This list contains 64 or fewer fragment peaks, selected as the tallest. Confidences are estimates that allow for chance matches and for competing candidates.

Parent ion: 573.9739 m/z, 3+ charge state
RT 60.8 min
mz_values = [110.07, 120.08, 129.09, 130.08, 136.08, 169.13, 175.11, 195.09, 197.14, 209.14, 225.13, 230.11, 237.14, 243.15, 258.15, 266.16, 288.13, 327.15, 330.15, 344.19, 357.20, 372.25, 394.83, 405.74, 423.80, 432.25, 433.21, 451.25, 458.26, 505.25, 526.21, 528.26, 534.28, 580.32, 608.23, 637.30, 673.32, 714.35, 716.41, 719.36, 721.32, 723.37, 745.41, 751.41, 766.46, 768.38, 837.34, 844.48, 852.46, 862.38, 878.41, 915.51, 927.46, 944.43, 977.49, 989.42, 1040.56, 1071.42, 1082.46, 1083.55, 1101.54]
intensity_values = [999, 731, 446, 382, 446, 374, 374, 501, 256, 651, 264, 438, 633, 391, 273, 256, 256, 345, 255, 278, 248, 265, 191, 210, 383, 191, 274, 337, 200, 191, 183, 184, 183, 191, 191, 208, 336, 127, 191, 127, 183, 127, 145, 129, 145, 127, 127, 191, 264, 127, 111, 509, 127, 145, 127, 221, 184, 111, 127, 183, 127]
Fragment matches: 110.07 [imm. H] | 915.51 [b(8)] | 230.11 [y(2)] | 458.26 [b(8)^2+] | 716.41 [b(6)]
Candidate sequences:
#1 KLELMTQAHLVEPPN [0.60]
#2 something unlisted [0.40]
Precursor neutral mass: 1718.900 Da

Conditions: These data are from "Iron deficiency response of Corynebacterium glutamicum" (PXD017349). Material from Corynebacterium glutamicum ATCC 13032 was analysed. Conditions of this sample: strain: ATCC 13032; genotype: wild type; material: cells; medium: glucose minimal medium; time: late exponential phase; treatment: regular iron; dose: 36 µM iron. Digestion enzyme: trypsin. Instrument for these spectra: TripleTOF 6600.